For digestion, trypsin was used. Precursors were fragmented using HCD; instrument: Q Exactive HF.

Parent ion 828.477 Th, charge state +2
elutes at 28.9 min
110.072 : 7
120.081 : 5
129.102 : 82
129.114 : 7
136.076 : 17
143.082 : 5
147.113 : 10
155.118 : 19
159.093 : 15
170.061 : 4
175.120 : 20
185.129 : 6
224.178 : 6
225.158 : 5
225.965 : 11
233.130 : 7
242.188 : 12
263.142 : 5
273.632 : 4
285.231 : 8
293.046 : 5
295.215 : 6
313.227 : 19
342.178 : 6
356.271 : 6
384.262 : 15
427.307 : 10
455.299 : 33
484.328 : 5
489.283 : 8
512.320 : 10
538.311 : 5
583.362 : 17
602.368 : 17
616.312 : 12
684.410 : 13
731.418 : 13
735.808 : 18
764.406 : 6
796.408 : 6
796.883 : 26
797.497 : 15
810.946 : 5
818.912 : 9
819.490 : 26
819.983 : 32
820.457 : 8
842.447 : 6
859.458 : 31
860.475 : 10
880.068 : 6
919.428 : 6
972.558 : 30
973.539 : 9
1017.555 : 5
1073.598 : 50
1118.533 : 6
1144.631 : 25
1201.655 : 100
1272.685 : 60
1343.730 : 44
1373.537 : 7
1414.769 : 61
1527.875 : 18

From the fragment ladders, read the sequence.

The precursor is at m/z 828.477, its charge is 2+, and its neutral mass is 1654.939 Da.

Reading from the C-terminal end, the y series starts at water plus a proton (19.018):
y1 175.120: +156.102 = R
y(n) 489.283: +314.163 = a mass that would fit K + W
y(n) 602.368: +113.085 = L/I
y(n) 731.418: +129.050 = E
y(n) 859.458: +128.040 = Q
y(n) 972.558: +113.100 = L/I
y(n) 1073.598: +101.040 = T
y(n) 1144.631: +71.033 = A
y(n) 1201.655: +57.024 = G
y(n) 1272.685: +71.030 = A
y(n) 1343.730: +71.045 = A
y(n) 1414.769: +71.039 = A
Intact peptide (MH+) less the final y ion: 241.18 = a mass that would fit K + L/I

For the b series, read from the N-terminus and start from a proton (1.007):
b2 242.188: +241.181 = a mass that would fit K + L/I
b3 313.227: +71.039 = A
b4 384.262: +71.035 = A
b5 455.299: +71.037 = A
b6 512.320: +57.021 = G
b7 583.362: +71.042 = A
b8 684.410: +101.048 = T
b9 797.497: +113.087 = L/I

Together the steps give [gap 241.181]AAAGATLQEL[gap 314.163]R, with each open stretch written as its mass. L stands for leucine or isoleucine, which have the same mass.

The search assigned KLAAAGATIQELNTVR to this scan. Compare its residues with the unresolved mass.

Gap 241.181 -> KL (241.179)
Gap 314.163 -> NTV (314.159)
Total: 1654.937 Da calculated, 1654.939 Da from the precursor.

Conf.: high, 99%
Peak identities: y1 at 175.120; y4 at 489.283; y5 at 602.368; y6 at 731.418; y7 at 859.458; y8 at 972.558; y9 at 1073.598; y10 at 1144.631; y11 at 1201.655; y12 at 1272.685; y13 at 1343.730; y14 at 1414.769; y15 at 1527.875; b2 at 242.188; b3 at 313.227; b4 at 384.262; b5 at 455.299; b6 at 512.320; b7 at 583.362; b8 at 684.410; b9 at 797.497; y7-NH3 at 842.447; b2-H2O at 224.178; b2-NH3 at 225.158; b3-H2O at 295.215; a3 at 285.231; a5 at 427.307; a6 at 484.328; int(AA) at 143.082; int(LA) at 185.129; immonium R at 129.114